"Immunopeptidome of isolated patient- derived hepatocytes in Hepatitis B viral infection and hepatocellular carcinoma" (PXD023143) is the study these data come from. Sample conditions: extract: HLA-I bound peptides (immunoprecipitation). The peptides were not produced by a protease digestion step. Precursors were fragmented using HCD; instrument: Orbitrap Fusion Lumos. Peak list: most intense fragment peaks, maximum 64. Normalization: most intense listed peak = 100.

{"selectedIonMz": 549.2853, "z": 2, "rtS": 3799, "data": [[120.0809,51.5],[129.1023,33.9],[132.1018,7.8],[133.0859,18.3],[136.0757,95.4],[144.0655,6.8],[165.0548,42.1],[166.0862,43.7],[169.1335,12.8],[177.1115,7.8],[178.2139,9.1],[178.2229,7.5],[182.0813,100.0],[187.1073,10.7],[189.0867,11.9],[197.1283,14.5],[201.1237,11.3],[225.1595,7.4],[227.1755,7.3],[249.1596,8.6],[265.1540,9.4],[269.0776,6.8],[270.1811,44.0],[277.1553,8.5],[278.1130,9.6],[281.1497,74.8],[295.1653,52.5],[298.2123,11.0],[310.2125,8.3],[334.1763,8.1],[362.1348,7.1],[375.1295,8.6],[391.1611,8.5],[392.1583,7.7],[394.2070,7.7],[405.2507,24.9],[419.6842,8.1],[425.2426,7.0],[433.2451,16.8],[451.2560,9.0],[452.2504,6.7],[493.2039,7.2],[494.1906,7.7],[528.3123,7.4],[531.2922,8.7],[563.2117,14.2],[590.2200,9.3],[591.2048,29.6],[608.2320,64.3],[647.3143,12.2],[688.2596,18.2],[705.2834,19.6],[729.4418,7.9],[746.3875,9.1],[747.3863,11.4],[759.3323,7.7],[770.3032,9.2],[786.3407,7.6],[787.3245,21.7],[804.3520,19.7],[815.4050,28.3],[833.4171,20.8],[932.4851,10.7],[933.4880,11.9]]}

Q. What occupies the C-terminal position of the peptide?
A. The residue is phenylalanine (F).

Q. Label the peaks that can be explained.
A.
- immonium F, 120.0809
- y_1, 166.0862
- y_2, 265.1540
- y_3-H2O, 334.1763
- y_4-H2O, 433.2451
- y_4, 451.2560
- b_5, 647.3143
- b_6, 746.3875
- b_7-H2O, 815.4050
- b_7, 833.4171
- b_8, 932.4851
- b_8 isotope, 933.4880

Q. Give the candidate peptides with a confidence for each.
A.
1. KQFDQVSVF - 99%